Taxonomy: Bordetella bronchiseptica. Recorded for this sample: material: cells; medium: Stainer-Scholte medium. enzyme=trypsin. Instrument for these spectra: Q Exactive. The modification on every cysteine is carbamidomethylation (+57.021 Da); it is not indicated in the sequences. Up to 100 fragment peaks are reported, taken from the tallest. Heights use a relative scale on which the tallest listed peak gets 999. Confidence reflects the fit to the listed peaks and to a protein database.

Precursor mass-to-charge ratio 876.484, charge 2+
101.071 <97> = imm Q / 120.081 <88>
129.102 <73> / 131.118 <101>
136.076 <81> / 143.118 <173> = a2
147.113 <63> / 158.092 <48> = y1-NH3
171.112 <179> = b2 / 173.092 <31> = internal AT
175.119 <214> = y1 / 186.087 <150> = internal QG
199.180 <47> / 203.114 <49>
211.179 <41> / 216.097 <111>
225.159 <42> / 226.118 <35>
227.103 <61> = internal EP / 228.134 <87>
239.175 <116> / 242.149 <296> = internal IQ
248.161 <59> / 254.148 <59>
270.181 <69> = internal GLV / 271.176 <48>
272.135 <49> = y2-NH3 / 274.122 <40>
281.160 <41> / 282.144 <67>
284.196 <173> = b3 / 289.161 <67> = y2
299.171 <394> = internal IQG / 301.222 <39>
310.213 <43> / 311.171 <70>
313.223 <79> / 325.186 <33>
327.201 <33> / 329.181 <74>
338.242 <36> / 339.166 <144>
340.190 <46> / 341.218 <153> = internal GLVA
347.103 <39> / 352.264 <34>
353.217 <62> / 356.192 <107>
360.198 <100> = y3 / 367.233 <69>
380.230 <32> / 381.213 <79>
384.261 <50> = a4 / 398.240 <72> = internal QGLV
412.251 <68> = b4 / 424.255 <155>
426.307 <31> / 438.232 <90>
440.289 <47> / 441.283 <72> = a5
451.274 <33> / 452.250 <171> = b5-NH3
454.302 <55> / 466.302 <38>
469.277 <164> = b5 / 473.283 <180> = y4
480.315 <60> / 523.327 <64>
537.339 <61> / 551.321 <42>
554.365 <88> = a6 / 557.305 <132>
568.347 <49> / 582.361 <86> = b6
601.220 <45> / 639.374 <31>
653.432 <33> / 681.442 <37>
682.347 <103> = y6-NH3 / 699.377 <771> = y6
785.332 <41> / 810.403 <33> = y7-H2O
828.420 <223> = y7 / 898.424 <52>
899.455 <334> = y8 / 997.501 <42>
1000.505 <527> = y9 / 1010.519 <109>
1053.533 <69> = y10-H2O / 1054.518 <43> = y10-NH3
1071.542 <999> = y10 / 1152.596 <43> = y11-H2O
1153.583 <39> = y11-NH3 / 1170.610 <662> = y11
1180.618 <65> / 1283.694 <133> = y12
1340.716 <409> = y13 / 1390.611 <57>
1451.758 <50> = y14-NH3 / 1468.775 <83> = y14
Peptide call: GLIQGLVATAEPELANR
ID confidence: secure, 99%
Chemical formula: C76H130N22O25; Monoisotopic mass: 1750.9577 Da; Bonds covered: 14 of 16; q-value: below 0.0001; Protein: Diaminobutyrate--2-oxoglutarate transaminase (ectB, Q7WHI8); Protein positions: 352-368; Protein's organism: Bordetella bronchiseptica; Measured neutral mass: 1750.953 Da; Stretches of unproven order: G1-L2, P12-E13